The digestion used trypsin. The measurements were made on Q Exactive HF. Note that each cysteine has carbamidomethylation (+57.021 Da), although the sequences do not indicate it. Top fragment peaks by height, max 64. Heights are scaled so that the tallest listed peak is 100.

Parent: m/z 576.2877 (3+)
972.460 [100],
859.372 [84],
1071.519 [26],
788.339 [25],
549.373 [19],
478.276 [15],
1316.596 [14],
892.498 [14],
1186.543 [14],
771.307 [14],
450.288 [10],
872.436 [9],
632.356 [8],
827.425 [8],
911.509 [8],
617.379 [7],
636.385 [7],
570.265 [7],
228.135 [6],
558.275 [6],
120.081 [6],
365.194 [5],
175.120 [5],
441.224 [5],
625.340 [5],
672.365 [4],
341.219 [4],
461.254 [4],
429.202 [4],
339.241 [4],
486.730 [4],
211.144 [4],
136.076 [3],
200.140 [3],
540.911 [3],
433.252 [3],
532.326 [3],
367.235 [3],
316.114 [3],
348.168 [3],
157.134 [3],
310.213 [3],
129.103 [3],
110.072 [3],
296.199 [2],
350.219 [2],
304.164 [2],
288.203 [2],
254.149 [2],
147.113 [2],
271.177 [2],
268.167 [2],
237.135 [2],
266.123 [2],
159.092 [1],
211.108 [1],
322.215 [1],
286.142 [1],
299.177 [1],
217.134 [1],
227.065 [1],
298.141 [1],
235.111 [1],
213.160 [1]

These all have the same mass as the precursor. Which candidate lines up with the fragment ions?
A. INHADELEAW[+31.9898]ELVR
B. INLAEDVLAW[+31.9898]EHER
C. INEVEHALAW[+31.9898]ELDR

Answer: B
The b and y ion matches total 3 for A, 12 for B and 2 for C.

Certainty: fairly confident
Assigned peaks: y1 (175.120); y2 (304.164); y3 (441.224); y4 (570.265); y5 (788.339); y6 (859.372); y7 (972.460); y7^2 (486.730); y8 (1071.519); y9 (1186.543); b2 (228.135); b3 (341.219); y5-NH3 (771.307); b2-NH3 (211.108); a2 (200.140); VL internal (213.160); AED internal (316.114); LAED internal (429.202); imm H (110.072); imm W (159.092)